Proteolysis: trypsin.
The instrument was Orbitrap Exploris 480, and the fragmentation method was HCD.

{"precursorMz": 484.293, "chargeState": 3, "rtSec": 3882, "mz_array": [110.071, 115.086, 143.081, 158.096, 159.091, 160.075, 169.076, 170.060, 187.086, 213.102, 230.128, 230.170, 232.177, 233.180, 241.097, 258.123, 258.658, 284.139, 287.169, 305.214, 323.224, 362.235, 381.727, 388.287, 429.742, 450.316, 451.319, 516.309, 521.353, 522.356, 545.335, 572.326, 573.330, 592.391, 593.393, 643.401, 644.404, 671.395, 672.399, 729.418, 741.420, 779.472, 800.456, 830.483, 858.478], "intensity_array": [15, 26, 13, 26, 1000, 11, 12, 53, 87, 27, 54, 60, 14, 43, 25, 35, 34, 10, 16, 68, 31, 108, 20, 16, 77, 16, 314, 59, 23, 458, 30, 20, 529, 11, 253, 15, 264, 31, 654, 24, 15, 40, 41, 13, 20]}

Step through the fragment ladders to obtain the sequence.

Precursor m/z = 484.293, charge = 3+, neutral mass = 1449.857 Da.

y series, read from the C-terminus, beginning at water plus a proton (19.018):
y1 451.319: +432.301 = K(+304.21)
y2 522.356: +71.037 = A
y3 593.393: +71.037 = A
y4 779.472: +186.079 = W
Step from the last y ion to MH+: 671.39 = unidentified residues

We read the b series from the N-terminus, starting from a proton (1.007):
b1 362.235: +361.228 = G with the terminal +304.21
b3 516.309: +154.074 = perhaps G + P (order unknown)
b4 573.330: +57.021 = G
b5 672.399: +99.069 = V
b6 858.478: +186.079 = W
What is left from the last b ion to MH+ less water: 574.38 = unidentified residues

Combined: (tmtpro)-G<154.074>GVWAAK(tmtpro). These steps give only the mass of each gap.

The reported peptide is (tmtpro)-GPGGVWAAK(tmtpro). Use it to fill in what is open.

PG accounts for the 154.074 gap (calc. 154.074).
Its calculated mass is 1449.859 Da, and the precursor gives 1449.857.

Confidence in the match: 0.99
Identified fragments: 115.086 -> AA-CO internal | 143.081 -> AA internal | 159.091 -> imm. W | 230.128 -> WA-CO internal | 258.123 -> WA internal | 305.214 -> intact tag | 362.235 -> b1 | 381.727 -> y4-NH3²⁺ | 451.319 -> y1 | 516.309 -> b3 | 522.356 -> y2 | 545.335 -> a4 | 573.330 -> b4 | 593.393 -> y3 | 644.404 -> a5 | 672.399 -> b5 | 779.472 -> y4 | 830.483 -> a6 | 858.478 -> b6